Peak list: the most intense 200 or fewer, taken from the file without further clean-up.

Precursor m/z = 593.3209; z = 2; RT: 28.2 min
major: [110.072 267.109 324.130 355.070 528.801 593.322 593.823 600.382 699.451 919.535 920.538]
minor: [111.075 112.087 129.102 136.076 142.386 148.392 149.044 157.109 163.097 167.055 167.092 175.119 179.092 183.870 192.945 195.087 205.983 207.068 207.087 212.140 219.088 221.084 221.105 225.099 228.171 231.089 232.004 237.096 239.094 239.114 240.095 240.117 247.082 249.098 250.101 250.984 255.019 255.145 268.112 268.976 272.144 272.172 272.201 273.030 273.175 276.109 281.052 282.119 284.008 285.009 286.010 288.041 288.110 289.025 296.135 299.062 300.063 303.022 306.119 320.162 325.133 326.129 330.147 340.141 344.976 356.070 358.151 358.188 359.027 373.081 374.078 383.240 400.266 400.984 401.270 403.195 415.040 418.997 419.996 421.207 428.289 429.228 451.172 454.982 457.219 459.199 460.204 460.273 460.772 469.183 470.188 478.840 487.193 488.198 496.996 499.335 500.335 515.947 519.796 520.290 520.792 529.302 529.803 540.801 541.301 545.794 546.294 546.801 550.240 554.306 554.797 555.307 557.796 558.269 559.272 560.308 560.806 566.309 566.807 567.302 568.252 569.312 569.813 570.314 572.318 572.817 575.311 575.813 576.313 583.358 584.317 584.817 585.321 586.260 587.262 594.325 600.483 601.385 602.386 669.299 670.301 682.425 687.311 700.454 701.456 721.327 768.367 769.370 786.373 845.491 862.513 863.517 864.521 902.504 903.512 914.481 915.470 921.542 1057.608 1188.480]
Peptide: [Acetyl]-SHGYVTVKPR
ID confidence: 0.99
Modified residues: acetylation on the N-terminus
Protein: Bifunctional epoxide hydrolase 2 (EPHX2, P34913)
Taxon: Homo sapiens
Residues whose order the peaks leave open: none
Marked peaks: precursor^2 = 593.322 | precursor^2 13C = 593.823 | y8 = 919.535 | y9^2 = 528.801 | b3 = 324.130 | y8 13C = 920.538 | y6 = 699.451 | y5 = 600.382 | b2 = 267.109 | immonium H = 110.072 | y7 = 862.513 | y9^2 13C = 529.302 | b4 = 487.193 | b2-H2O = 249.098 | precursor^2 13C2 = 594.325 | y7 13C = 863.517 | y6 13C = 700.454 | y2 = 272.172 | y5 13C = 601.385 | precursor-H2O^2 = 584.317 | y3 = 400.266 | b5 = 586.260 | precursor-H2O^2 13C = 584.817 | y4 = 499.335 | a4 = 459.199 | internal HG = 195.087 | y8 13C2 = 921.542 | y9^2 13C2 = 529.803 | b6-H2O = 669.299 | b4 13C = 488.198 | b3 13C = 325.133 | y1 = 175.119 | a2 = 239.114 | b7-H2O = 768.367 | y8-NH3 = 902.504 | b3-H2O = 306.119 | b5 13C = 587.262 | b2 13C = 268.112 | internal HGY = 358.151 | y9-NH3^2 = 520.290 | y2-NH3 = 255.145 | precursor-H2O^2 13C2 = 585.321 | y7 13C2 = 864.521 | b2-H2O 13C = 250.101 | y9-H2O^2 = 519.796 | a5 = 558.269 | b6-H2O 13C = 670.301 | y3 13C = 401.270 | internal HGYV = 457.219 | a3 = 296.135 | y8^2 = 460.273 | y8^2 13C = 460.772 | y7-NH3 = 845.491 | y2 13C = 273.175 | b6 = 687.311 | a4 13C = 460.204 | y4 13C = 500.335 | b7-H2O 13C = 769.370 | b4-H2O = 469.183 | b8 = 914.481 | y3-NH3 = 383.240 | y6-NH3 = 682.425 | immonium H 13C = 111.075 | y6 13C2 = 701.456 | a5 13C = 559.272 | y8-NH3 13C = 903.512 | y5 13C2 = 602.386 | y5-NH3 = 583.358 | b5-H2O = 568.252 | internal HG-CO = 167.092 | b7 = 786.373 | y9-NH3^2 13C = 520.792 | y1-H2O = 157.109 | b4-H2O 13C = 470.188 | internal VK = 228.171 | a2 13C = 240.117 | internal GYV = 320.162 | internal VTVK = 428.289 | internal GYVT = 421.207 | immonium Y = 136.076 | immonium R-NH3 = 112.087

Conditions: Species: Homo sapiens. How were the ions fragmented? By HCD.